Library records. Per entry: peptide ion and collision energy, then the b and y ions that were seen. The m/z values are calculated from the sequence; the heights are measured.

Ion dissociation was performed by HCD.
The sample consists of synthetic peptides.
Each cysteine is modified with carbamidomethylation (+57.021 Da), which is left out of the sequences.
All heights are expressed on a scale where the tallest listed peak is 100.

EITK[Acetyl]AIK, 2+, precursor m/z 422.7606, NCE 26
{147.113, 42} y(1)
{243.134, 5} b(2)
{251.173, 1} y(4) 2+
{260.197, 21} y(2)
{301.697, 38} y(5) 2+
{331.234, 41} y(3)
{358.239, 2} y(6) 2+
{501.340, 36} y(4)
{602.387, 100} y(5)
{715.471, 2} y(6)

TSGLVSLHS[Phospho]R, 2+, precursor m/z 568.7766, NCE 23
{175.119, 10} y(1)
{189.087, 15} b(2)
{246.108, 25} b(3)
{342.117, 6} y(2)
{359.193, 45} b(4)
{446.226, 8} y(7) 2+
{458.261, 32} b(5)
{474.737, 62} y(8) 2+
{479.176, 15} y(3)
{518.253, 26} y(9) 2+
{545.293, 7} b(6)
{592.260, 14} y(4)
{679.292, 100} y(5)
{778.361, 65} y(6)
{795.436, 10} b(8)
{948.466, 24} y(8)

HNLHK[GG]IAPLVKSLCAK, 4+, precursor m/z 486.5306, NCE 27
{147.113, 15} y(1)
{218.150, 4} y(2)
{251.630, 10} b(4) 2+
{252.109, 7} b(2)
{342.526, 6} b(8) 3+
{353.699, 27} y(6) 2+
{365.193, 8} b(3)
{372.699, 26} b(5) 2+
{378.181, 15} y(3)
{380.221, 3} b(9) 3+
{403.234, 7} y(7) 2+
{413.244, 3} b(10) 3+
{464.759, 39} b(7) 2+
{481.290, 14} y(12) 3+
{484.953, 3} b(12) 3+
{491.265, 14} y(4)
{502.252, 14} b(4)
{508.302, 30} y(9) 2+
{513.286, 17} b(8) 2+
{526.976, 5} y(13) 3+
{543.821, 24} y(10) 2+
{564.671, 9} y(14) 3+
{569.828, 87} b(9) 2+
{578.297, 100} y(5)
{599.670, 3} b(15) 3+
{600.363, 22} y(11) 2+
{602.685, 32} y(15) 3+
{619.362, 47} b(10) 2+
{706.392, 48} y(6)
{721.432, 18} y(12) 2+
{805.460, 10} y(7)
{857.474, 5} b(6)
{928.511, 11} b(7)
{1015.597, 4} y(9)
{1086.634, 3} y(10)

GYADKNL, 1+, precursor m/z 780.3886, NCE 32
{221.092, 96} b(2)
{246.145, 17} y(2)
{292.129, 64} b(3)
{374.240, 82} y(3)
{407.156, 61} b(4)
{489.267, 30} y(4)
{535.251, 26} b(5)
{560.304, 25} y(5)
{649.294, 100} b(6)